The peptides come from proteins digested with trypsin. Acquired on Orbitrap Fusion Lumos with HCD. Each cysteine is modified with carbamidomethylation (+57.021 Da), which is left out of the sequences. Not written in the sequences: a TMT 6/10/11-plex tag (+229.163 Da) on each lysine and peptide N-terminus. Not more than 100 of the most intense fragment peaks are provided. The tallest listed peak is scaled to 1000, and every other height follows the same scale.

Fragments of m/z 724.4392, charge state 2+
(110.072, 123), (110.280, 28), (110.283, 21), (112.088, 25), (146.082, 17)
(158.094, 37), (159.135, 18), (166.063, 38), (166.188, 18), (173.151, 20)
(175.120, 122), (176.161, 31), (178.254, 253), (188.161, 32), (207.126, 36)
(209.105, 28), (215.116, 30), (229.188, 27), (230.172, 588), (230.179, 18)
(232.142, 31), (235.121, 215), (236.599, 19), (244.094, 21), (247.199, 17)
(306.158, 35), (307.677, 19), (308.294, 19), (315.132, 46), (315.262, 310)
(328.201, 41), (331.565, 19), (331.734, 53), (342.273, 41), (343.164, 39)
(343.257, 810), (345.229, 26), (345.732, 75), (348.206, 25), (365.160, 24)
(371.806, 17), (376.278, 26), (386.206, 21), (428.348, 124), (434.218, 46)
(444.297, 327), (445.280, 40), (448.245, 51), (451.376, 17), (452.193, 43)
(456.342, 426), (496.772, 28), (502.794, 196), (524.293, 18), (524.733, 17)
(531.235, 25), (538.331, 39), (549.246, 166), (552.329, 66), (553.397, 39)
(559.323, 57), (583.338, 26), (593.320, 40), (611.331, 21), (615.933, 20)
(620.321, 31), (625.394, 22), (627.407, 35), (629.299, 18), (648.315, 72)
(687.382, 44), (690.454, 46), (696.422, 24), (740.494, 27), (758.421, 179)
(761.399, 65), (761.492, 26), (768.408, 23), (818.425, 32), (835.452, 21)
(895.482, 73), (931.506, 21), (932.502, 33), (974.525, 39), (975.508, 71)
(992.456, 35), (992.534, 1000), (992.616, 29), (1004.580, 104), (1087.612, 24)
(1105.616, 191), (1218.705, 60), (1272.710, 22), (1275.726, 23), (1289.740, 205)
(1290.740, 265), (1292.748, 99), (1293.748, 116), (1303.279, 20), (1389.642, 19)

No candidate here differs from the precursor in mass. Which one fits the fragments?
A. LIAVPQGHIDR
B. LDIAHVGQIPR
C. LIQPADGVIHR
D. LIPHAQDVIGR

Result: D, LIPHAQDVIGR.

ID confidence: high
Ion assignments: immonium H 110.07; immonium R-NH3 112.09; y1-NH3 158.09; y1 175.12; internal-PH-CO 207.13; internal-HA 209.11; y2-NH3 215.12; whole tag 230.17; y2 232.14; internal-PH 235.12; internal-QD 244.09; internal-PHA 306.16; internal-AQD 315.13; a1 315.26; y3-NH3 328.20; internal-QDV 343.16; b1 343.26; y3 345.23; internal-IPH 348.21; a2 428.35; internal-PHAQ 434.22; y4 444.30; b6++ 445.28; y8++ 448.25; internal-HAQD 452.19; b2 456.34; y9++ 496.77; b7++ 502.79; internal-PHAQD 549.25; b8++ 552.33; b3 553.40; y5 559.32; internal-PHAQDV 648.32; y6 687.38; b4 690.45; y7 758.42; b5 761.49; y8 895.48; y9-H2O 974.53; y9-NH3 975.51; y9 992.53; b7 1004.58; y10-H2O 1087.61; y10 1105.62